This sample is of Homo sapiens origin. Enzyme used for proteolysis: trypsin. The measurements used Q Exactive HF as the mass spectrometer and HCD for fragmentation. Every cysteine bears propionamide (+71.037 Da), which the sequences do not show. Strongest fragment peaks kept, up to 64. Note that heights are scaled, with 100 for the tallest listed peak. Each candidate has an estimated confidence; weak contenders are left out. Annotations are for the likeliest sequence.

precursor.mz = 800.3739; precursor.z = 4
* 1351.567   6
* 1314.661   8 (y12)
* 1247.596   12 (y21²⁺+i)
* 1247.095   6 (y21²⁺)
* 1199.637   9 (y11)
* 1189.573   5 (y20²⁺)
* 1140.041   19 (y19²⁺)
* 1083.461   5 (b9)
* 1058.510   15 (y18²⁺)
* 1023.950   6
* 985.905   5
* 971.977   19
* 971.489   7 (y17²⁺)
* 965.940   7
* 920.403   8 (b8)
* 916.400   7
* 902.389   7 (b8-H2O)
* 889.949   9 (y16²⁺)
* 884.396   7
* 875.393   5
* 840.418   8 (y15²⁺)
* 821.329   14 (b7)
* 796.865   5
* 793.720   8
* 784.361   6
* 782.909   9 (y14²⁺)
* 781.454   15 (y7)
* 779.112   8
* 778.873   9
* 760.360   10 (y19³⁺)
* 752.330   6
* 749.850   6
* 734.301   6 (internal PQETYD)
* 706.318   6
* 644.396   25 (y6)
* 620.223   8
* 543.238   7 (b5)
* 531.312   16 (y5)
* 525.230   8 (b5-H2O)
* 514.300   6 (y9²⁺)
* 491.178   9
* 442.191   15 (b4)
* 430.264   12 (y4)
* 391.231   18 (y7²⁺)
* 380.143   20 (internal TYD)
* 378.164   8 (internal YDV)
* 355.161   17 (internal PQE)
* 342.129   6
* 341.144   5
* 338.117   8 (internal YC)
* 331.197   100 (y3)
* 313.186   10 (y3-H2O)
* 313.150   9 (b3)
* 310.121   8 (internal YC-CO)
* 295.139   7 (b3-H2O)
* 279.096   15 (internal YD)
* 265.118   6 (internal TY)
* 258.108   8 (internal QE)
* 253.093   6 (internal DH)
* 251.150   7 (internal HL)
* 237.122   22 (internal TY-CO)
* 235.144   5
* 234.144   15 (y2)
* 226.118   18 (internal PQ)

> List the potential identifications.
SPQETYDVYCYVDHLDGDVFHLTVPSK [99%]

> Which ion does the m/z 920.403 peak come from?
The signal at m/z 920.403 is annotated b8: the first 8 residues (SPQETYDV), charge 1+.

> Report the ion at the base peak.
mz=331.197; ion=y3; description=the last 3 residues (PSK), charge 1+

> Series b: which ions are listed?
b3, b4, b5, b7, b8 and b9.